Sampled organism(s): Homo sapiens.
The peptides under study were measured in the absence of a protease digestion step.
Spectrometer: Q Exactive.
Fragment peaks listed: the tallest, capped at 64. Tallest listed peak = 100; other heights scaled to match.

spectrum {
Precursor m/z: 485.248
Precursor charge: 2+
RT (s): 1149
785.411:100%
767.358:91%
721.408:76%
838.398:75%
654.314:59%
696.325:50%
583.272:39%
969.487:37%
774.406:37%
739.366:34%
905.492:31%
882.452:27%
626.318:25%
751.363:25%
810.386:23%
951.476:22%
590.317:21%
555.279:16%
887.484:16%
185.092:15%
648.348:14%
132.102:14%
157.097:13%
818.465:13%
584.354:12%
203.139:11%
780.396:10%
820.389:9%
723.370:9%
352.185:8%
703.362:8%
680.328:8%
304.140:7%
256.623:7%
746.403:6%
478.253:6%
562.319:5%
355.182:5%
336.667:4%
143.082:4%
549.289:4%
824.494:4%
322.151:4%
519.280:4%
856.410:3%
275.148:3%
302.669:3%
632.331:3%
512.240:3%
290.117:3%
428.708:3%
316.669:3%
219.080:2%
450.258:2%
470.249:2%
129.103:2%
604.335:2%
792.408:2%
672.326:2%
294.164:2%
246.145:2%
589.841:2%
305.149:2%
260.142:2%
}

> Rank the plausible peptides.
SPHRAM(ox)AAL (confidence 99%)

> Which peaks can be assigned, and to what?
y1 at 132.102 | int(AA) at 143.082 | a2 at 157.097 | b2 at 185.092 | y2 at 203.139 | int(AM(ox)) at 219.080 | b5++ at 275.148 | int(AM(ox)A) at 290.117 | b3-H2O at 304.140 | b3 at 322.151 | a4 at 450.258 | b4 at 478.253 | int(HRAM(ox)) at 512.240 | b5 at 549.289 | y6-CH4SO at 584.354 | y6 at 648.348 | int(PHRAM(ox)A) at 680.328 | b6 at 696.325 | b7-CH4SO at 703.362 | y7-CH4SO at 721.408 | a7 at 739.366 | b7 at 767.358 | y7 at 785.411 | y8-CH4SO at 818.465 | b8-H2O at 820.389 | b8 at 838.398 | p at 969.487

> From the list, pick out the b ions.
b2, b3, b4, b5, b6, b7 and b8.

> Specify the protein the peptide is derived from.
Huntingtin (HTT, P42858), residues 2911 to 2919.

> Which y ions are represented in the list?
y1, y2, y6 and y7.

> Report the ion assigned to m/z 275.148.
For m/z 275.148, the assignment is b5++: the first 5 residues (SPHRA), charge 2+.